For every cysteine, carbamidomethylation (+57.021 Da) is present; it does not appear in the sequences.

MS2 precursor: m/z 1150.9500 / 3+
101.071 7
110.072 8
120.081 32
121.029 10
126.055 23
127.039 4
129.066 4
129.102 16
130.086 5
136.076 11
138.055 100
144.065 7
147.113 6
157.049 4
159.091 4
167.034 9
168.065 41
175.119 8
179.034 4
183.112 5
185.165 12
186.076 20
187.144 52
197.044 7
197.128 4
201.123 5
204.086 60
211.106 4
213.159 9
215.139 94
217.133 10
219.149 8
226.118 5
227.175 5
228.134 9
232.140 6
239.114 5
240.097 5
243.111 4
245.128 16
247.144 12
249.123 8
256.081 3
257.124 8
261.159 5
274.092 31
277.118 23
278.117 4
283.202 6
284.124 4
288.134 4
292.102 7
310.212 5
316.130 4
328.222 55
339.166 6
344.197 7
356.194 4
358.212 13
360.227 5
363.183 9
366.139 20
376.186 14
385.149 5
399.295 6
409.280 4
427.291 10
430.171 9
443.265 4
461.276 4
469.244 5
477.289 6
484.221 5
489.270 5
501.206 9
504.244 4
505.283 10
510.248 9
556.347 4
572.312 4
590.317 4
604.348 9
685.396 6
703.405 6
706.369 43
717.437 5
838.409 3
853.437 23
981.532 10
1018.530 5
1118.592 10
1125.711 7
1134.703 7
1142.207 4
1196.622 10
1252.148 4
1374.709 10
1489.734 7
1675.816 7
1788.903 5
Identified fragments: imm(Q) (101.071), imm(H) (110.072), imm(F) (120.081), imm(W) (159.091), y1 (175.119), a2 (187.144), b2-H2O (197.128), b2 (215.139), y2 (232.140), b3-H2O (310.212), b3 (328.222), internal FPV (344.197), internal VQQ (356.194), internal PFL (358.212), internal LVF (360.227), y3 (363.183), internal VFE (376.186), a4 (399.295), b4-H2O (409.280), b4 (427.291), internal WDQ (430.171), internal LVFE (489.270), internal FEVQ (504.244), internal PFLF (505.283), y4 (510.248), b5-H2O (556.347), internal PFLFV (604.348), b6-H2O (685.396), b6 (703.405), y6 (706.369), internal PFLFVL (717.437), y13^2 (838.409), y7 (853.437), y8 (981.532), y9 (1118.592), y19^2 (1196.622), y20-NH3^2 (1252.148), y11 (1374.709), y12 (1489.734), y13 (1675.816), y14 (1788.903)
Likeliest peptide: TLLVFEVQQPFLFVLWDQQHKFPVFMGR isolated at M+1 (prob. 90%)
Mods: none; Chemical formula: C168H245N39O38S; Taxon: Homo sapiens

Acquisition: Sample source (organism): Homo sapiens. Conditions of this sample: material: peripheral blood mononuclear cell culture supernatant; treatment: untreated control; extract: secreted proteins; method: Q Exactive shotgun proteomics. enzyme=trypsin. The fragments were produced by HCD.